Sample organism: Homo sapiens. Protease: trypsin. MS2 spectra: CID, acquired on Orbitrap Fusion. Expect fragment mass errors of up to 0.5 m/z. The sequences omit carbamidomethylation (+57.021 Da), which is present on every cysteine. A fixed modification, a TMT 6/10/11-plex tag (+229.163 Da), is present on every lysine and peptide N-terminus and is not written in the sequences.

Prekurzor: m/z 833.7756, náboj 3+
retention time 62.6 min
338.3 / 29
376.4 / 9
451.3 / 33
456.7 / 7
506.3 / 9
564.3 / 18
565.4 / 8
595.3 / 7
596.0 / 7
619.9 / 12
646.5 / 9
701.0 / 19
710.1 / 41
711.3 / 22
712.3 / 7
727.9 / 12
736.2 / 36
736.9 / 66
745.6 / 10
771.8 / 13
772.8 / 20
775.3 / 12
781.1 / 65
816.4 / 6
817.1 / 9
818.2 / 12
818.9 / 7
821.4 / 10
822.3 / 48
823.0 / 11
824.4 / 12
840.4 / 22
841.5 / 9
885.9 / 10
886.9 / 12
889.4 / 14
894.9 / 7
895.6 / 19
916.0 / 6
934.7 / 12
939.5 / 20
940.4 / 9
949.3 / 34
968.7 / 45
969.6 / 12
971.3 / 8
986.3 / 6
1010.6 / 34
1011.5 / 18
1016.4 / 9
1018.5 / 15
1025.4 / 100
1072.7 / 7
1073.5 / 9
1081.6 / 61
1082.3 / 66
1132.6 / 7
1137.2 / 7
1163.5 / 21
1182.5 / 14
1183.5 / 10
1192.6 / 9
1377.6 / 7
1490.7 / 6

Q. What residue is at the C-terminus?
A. R (arginine).

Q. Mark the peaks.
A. 338.3 = y2, 451.3 = y3, 564.3 = y4, 840.4 = y6, 939.5 = y7, 1010.6 = y8, 1081.6 = y9, 1182.5 = y10, 646.5 = b4, 889.4 = b7, 1018.5 = b8, 1132.6 = b9, 595.3 = b10^2, 710.1 = b12^2, 745.6 = b13^2, 781.1 = b14^2, 894.9 = b16^2, 968.7 = b17^2, 1025.4 = b18^2, 1163.5 = b20^2, 701.0 = b12-18^2, 736.2 = b13-18^2, 771.8 = b14-18^2, 821.4 = b15-18^2, 885.9 = b16-18^2, 1072.7 = b19-18^2, 565.4 = y4 isotope, 940.4 = y7 isotope, 1011.5 = y8 isotope, 1183.5 = y10 isotope

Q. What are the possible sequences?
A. TALMTAAENGQTAAVEFLLYR (very strong, 99%)

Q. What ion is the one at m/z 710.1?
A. The peak at m/z 710.1 is the ion b12^2, which here means the first 12 residues (TALMTAAENGQT), charge 2+.

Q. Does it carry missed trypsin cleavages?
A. None were missed.

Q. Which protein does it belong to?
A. Serine/threonine-protein phosphatase 6 regulatory ankyrin repeat subunit C (ANKRD52, Q8NB46), residues 893 to 913.